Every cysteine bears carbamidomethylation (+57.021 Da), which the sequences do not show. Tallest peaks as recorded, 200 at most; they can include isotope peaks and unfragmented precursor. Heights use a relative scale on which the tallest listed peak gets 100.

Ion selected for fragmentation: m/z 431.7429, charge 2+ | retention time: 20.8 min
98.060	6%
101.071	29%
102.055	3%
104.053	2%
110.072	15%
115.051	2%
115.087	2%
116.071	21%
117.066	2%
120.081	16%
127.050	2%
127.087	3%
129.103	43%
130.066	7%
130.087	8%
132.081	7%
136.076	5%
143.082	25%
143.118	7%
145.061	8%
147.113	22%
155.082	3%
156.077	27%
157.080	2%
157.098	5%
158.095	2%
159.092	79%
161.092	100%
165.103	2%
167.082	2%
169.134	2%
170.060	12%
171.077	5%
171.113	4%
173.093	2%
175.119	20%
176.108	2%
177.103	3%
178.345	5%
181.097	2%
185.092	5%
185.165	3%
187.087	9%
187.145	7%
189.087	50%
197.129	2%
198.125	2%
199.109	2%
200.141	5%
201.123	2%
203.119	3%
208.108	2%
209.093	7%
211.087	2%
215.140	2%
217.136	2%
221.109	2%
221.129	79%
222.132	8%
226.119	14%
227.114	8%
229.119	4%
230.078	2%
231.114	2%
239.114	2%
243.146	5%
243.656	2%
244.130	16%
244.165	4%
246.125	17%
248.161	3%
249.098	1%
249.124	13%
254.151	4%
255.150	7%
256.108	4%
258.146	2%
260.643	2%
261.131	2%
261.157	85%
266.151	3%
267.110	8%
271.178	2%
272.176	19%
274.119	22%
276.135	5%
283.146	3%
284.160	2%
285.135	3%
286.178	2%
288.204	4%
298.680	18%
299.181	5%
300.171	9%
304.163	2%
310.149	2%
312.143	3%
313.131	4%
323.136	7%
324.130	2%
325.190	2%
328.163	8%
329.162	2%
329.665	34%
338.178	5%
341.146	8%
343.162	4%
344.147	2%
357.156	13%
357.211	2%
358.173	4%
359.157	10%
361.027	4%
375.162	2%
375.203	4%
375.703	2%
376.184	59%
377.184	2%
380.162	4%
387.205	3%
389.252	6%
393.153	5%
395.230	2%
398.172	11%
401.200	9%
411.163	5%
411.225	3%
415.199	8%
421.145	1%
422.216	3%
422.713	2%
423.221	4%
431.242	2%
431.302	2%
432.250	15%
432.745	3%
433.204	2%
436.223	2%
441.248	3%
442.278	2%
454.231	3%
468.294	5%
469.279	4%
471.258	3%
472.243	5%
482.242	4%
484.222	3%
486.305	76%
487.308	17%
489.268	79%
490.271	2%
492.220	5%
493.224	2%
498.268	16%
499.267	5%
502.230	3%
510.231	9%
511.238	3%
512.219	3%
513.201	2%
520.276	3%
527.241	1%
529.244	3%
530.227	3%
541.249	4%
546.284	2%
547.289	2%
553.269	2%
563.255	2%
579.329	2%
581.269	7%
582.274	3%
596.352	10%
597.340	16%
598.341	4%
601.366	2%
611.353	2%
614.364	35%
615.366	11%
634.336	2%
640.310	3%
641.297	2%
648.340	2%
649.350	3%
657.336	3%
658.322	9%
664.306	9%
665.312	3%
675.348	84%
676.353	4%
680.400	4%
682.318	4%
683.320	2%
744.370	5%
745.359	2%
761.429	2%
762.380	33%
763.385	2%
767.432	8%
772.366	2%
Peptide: TFQPTIR, 99%
Mods: none | Molecular formula: C39H63N11O11 | Monoisotopic mass: 861.4709 Da | Mass error: +0.5 ppm | Share of listed intensity explained: 21% | Bond coverage: 6 of 6 | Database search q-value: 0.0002 | Observed mass: 861.471 Da | Residues whose order the peaks leave open: none
Interpreted peaks: Q immonium 101.071 | F immonium 120.081 | y1-NH3 158.095 | y1 175.119 | a2 221.129 | a2 13C 222.132 | b2-H2O 231.114 | y4^2 243.656 | b2 249.124 | y2-NH3 271.178 | y2 288.204 | y5-H2O^2 298.680 | y5-H2O^2 13C 299.181 | y3 389.252 | y4-H2O 468.294 | y4-NH3 469.279 | y4 486.305 | y4 13C 487.308 | y5-H2O 596.352 | y5-NH3 597.340 | y5-NH3 13C 598.341 | y5 614.364 | y5 13C 615.366 | y6 761.429
Further peaks fit a co-eluting peptide: TSWLDNK/2 at m/z 432.22, with y1 147.113 | b2 189.087 | y2 261.157 | y3 376.184 | y4 489.268 | y5 675.348 | y6 762.380

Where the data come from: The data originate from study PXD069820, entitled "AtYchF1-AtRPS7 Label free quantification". Sample from Arabidopsis thaliana. Label-free proteomics of Arabidopsis seedlings overexpressing AtYchF1 or AtRPS7 in their respective knockdown mutant backgrounds. Lines expressing interaction-deficient mutant forms are included to assess the functional significance of the YchF1–RPS7 interaction, with Columbia wild type as a control. Proteins were proteolysed with trypsin. The instrument was Orbitrap Fusion Lumos, and the fragmentation method was HCD.